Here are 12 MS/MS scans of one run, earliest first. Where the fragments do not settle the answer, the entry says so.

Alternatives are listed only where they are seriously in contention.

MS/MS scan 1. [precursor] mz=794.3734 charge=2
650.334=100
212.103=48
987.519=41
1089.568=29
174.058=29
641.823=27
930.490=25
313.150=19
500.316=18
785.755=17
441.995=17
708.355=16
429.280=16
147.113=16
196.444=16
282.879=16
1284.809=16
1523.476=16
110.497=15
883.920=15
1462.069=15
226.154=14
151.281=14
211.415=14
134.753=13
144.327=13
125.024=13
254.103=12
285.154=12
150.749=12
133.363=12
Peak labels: 147.113 [y1] | 174.058 [b1] | 212.103 [internal PN] | 226.154 [internal PK] | 313.150 [internal PNT] | 429.280 [y4] | 500.316 [y5] | 641.823 [y14-NH3(2+)] | 650.334 [y14(2+)] | 930.490 [y10] | 987.519 [y11]
Top hit: [Acetyl]-MDPNTGNSASAAGPKK
Certainty: strong
Close rivals: none
Mods: acetylation on the N-terminus | Intensity explained: 54% | Cleavages seen: 7 of 15 | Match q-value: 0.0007 | Species: Sparus aurata

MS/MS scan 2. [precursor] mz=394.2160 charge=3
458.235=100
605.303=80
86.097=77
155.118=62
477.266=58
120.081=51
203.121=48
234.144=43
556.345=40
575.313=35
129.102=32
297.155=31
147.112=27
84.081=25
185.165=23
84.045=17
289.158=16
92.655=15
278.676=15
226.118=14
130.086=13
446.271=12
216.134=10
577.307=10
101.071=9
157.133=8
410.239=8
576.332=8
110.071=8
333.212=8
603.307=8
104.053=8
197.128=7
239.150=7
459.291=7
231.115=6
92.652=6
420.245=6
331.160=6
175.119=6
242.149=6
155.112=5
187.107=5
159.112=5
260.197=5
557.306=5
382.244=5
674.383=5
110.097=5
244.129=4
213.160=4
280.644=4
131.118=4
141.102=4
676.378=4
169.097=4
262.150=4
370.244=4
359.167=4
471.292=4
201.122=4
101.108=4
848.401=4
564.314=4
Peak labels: 84.081 [immonium K-NH3] | 101.108 [immonium K] | 120.081 [b2-NH3(2+)] | 129.102 [y1-H2O] | 130.086 [y1-NH3] | 147.112 [y1] | 216.134 [y2-H2O] | 226.118 [internal VGS-H2O] | 234.144 [y2] | 239.150 [b2-NH3] | 244.129 [internal VGS] | 331.160 [internal GSVS] | 333.212 [y3] | 359.167 [internal RSD] | 420.245 [y4] | 458.235 [b4] | 477.266 [y5] | 576.332 [y6] | 577.307 [a5] | 605.303 [b5]
Top hit: VRSDFVGSVSK
Certainty: very strong
Close rivals: none
Mods: none | Intensity explained: 48% | Cleavages seen: 7 of 10 | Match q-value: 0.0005

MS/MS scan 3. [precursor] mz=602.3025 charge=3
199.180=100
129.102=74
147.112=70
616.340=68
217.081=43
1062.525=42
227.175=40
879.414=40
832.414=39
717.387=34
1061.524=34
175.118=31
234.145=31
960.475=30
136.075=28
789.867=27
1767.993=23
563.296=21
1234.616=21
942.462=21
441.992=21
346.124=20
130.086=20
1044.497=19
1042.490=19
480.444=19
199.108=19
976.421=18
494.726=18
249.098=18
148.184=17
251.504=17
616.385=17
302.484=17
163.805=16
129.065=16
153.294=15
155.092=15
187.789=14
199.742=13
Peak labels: 175.118 [y1] | 199.180 [a2] | 227.175 [b2] | 346.124 [internal TDE] | 616.340 [y5] | 717.387 [y6] | 789.867 [y14(2+)] | 832.414 [y7] | 942.462 [y8-H2O] | 960.475 [y8] | 1044.497 [y9-NH3] | 1061.524 [y9] | 1062.525 [y9 isotope]
Top hit: LITDETATQDTPSEKR
Certainty: strong
Close rivals: none
Mods: none | Intensity explained: 43% | Cleavages seen: 7 of 15 | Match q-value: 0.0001 | Species: Sparus aurata

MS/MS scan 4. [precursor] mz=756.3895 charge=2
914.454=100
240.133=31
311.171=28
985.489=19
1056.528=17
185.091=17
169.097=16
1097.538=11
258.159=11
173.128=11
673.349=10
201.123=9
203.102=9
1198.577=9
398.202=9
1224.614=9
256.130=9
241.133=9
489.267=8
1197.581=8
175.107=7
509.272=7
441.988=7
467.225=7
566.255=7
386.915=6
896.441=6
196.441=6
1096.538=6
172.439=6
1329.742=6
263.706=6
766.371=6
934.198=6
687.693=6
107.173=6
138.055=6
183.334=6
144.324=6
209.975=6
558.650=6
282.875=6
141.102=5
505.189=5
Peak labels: 173.128 [a2] | 201.123 [b2] | 240.133 [internal PAA] | 256.130 [internal SPA] | 311.171 [internal PAAA] | 489.267 [y5] | 509.272 [b6-H2O] | 673.349 [y7] | 896.441 [y10-H2O] | 914.454 [y10] | 985.489 [y11] | 1056.528 [y12] | 1224.614 [y14]
Top hit: SLSPAAAPGSPSGTSPK
Certainty: strong
Close rivals: none
Mods: none | Intensity explained: 53% | Cleavages seen: 7 of 16 | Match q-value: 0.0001 | Species: Sparus aurata

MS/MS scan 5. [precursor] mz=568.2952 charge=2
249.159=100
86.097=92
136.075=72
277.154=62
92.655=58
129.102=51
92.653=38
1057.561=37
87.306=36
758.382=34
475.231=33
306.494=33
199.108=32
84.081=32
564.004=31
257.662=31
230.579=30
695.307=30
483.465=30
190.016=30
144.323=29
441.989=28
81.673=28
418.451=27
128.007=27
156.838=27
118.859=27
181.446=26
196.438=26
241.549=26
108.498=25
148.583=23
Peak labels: 84.081 [immonium K-NH3] | 86.097 [immonium L/I] | 129.102 [y1-H2O] | 136.075 [immonium Y] | 249.159 [a2] | 277.154 [b2] | 475.231 [y4] | 758.382 [y7]
Top hit: LYTPSVC[Carbamidomethyl]PAK
Certainty: strong
Close rivals: none
Mods: carbamidomethylation on C7 | Intensity explained: 39% | Cleavages seen: 3 of 9 | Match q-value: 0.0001 | Species: Sparus aurata

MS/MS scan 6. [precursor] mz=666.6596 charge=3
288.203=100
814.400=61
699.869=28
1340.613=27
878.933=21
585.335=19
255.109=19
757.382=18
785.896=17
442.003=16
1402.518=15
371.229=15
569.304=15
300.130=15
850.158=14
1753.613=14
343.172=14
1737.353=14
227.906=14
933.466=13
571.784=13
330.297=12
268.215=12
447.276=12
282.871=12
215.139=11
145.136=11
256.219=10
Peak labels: 288.203 [y2] | 300.130 [b5] | 569.304 [internal PSRLD] | 585.335 [y10(2+)] | 699.869 [y12(2+)] | 757.382 [y13(2+)] | 785.896 [y14(2+)] | 814.400 [y15(2+)]
Top hit: AGGGGAGGDNDELAPSRLDIR
Certainty: strong
Close rivals: none
Mods: none | Intensity explained: 49% | Cleavages seen: 7 of 20 | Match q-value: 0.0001 | Species: Sparus aurata

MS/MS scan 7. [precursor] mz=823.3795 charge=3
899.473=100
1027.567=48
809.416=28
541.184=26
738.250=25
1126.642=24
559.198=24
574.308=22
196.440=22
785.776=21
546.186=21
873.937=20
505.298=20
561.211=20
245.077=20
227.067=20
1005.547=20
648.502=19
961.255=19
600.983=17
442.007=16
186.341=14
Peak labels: 227.067 [internal ED-H2O] | 245.077 [internal ED] | 541.184 [b5-H2O] | 559.198 [b5] | 574.308 [y4] | 809.416 [y13(2+)] | 873.937 [y14(2+)] | 899.473 [y7] | 1027.567 [y8] | 1126.642 [y9]
Top hit: [Acetyl]-AEDNSYESMLC[Carbamidomethyl]VKPEVHVYR
Certainty: strong
Close rivals: none
Mods: acetylation on the N-terminus and carbamidomethylation on C11 | Intensity explained: 59% | Cleavages seen: 7 of 19 | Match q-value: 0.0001 | Species: Sparus aurata

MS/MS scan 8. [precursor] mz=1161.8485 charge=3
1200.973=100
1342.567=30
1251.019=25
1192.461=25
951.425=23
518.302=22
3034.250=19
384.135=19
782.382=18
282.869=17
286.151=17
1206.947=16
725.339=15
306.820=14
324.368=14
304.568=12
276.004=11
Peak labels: 518.302 [y4] | 782.382 [b7-H2O] | 951.425 [y8] | 1192.461 [y21-NH3(2+)] | 1200.973 [y21(2+)] | 1342.567 [y24(2+)]
Top hit: LGESWQVALVPGC[Carbamidomethyl]SSAC[Carbamidomethyl]QGAWC[Carbamidomethyl]QAC[Carbamidomethyl]SDSQRK
Certainty: weak
Close rivals: none

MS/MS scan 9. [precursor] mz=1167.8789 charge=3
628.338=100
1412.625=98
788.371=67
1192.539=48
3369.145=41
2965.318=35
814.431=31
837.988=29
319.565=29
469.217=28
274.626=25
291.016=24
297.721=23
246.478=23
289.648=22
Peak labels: 628.338 [y5] | 788.371 [y6] | 814.431 [b7] | 1192.539 [y9] | 1412.625 [y11]
Top hit: KLSQDLETTEQLC[Carbamidomethyl]SSLQQGYQEFC[Carbamidomethyl]PDIQR
Certainty: weak
Close rivals: none

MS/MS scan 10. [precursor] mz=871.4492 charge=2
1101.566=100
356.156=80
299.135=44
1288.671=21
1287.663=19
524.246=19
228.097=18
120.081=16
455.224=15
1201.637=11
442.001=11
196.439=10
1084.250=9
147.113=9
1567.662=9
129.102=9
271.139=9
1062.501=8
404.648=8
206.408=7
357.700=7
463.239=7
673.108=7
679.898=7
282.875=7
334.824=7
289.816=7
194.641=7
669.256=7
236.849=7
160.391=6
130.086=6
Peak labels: 228.097 [b2] | 271.139 [a3] | 299.135 [b3] | 356.156 [b4] | 455.224 [b5] | 524.246 [b6-H2O] | 1101.566 [y9] | 1287.663 [y11] | 1288.671 [y11 isotope]
Top hit: [Acetyl]-ANAGVSVPSLWTEVNR
Certainty: strong
Close rivals: none
Mods: acetylation on the N-terminus | Intensity explained: 63% | Cleavages seen: 5 of 15 | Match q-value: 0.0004 | Species: Sparus aurata

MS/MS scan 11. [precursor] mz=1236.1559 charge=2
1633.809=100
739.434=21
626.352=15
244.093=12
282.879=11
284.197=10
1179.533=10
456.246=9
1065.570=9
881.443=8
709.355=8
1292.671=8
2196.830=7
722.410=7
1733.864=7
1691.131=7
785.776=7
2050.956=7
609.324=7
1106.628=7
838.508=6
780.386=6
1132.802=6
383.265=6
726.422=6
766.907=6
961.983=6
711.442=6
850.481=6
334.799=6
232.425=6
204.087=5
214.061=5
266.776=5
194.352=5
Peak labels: 244.093 [internal DQ] | 284.197 [b3] | 383.265 [b4] | 456.246 [internal LVDQ] | 609.324 [b6-NH3] | 626.352 [b6] | 709.355 [y6] | 711.442 [a7] | 722.410 [b7-NH3] | 739.434 [b7] | 780.386 [y7] | 838.508 [b8] | 881.443 [y8] | 1065.570 [y10] | 1633.809 [y15]
Top hit: IGLVDQLVPEDQVLATATQTMTK
Certainty: strong
Close rivals: none
Mods: none | Intensity explained: 63% | Cleavages seen: 9 of 22 | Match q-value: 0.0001 | Species: Sparus aurata

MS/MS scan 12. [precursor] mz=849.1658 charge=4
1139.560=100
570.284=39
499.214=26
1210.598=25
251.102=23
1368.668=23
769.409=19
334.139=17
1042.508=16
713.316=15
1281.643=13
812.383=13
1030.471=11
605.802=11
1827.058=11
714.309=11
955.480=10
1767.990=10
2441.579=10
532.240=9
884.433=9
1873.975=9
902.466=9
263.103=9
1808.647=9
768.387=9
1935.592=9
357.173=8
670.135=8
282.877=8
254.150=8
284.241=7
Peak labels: 251.102 [b2] | 263.103 [internal FD] | 334.139 [internal FDA] | 499.214 [internal PSQAD] | 532.240 [b5-H2O] | 570.284 [y10(2+)] | 605.802 [y11(2+)] | 713.316 [b6] | 768.387 [y15-NH3(2+)] | 769.409 [y6] | 812.383 [b7] | 884.433 [y7] | 955.480 [y8] | 1042.508 [y9] | 1139.560 [y10] | 1210.598 [y11] | 1281.643 [y12] | 1368.668 [y13]
Top hit: SYIEGYVPSQADVAVFDAISAAPSADLC[Carbamidomethyl]HALR
Certainty: strong
Close rivals: none
Mods: carbamidomethylation on C28 | Intensity explained: 75% | Cleavages seen: 11 of 31 | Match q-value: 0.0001 | Species: Sparus aurata

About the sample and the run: Species of origin: Sparus aurata. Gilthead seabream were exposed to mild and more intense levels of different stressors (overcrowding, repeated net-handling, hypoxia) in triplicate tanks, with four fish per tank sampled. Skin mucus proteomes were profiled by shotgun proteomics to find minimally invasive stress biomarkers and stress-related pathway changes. Sample details: material: skin mucus; treatment: hypoxia. Enzyme used for proteolysis: trypsin. Acquired on Q Exactive.